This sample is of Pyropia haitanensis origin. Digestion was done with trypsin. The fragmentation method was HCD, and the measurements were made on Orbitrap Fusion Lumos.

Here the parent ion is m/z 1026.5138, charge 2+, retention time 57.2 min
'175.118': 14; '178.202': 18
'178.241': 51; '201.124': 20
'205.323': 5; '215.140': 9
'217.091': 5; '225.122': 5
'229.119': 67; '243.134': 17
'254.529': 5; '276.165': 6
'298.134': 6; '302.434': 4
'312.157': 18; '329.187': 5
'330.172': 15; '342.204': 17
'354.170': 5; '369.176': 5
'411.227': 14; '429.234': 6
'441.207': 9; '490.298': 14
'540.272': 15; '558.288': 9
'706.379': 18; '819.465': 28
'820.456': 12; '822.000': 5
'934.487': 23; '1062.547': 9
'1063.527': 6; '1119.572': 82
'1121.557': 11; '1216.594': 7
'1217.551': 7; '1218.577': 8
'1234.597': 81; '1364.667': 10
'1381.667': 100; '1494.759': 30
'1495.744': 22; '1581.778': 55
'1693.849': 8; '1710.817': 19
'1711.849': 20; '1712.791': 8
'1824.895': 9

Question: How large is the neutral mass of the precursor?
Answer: Applying (m/z − 1.00728) × 2 yields 2051.013 Da.

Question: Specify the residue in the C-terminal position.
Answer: R (arginine).

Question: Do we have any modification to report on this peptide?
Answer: Nope.

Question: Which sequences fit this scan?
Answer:
1. VEIESLFDGQDLSETLTR - secure, 99%

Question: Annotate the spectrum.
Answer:
- 175.12: y1
- 201.12: a2
- 215.14: internal-TL
- 229.12: b2
- 243.13: internal-EI
- 276.17: y2
- 342.20: b3
- 490.30: y4
- 540.27: b5-18
- 558.29: b5
- 706.38: y6
- 819.47: y7
- 934.49: y8
- 1062.55: y9
- 1119.57: y10
- 1216.59: y11-18
- 1217.55: y11-17
- 1234.60: y11
- 1381.67: y12
- 1494.76: y13
- 1581.78: y14
- 1710.82: y15

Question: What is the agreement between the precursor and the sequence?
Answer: Computed m/z 1026.5102, giving +3.5 ppm error.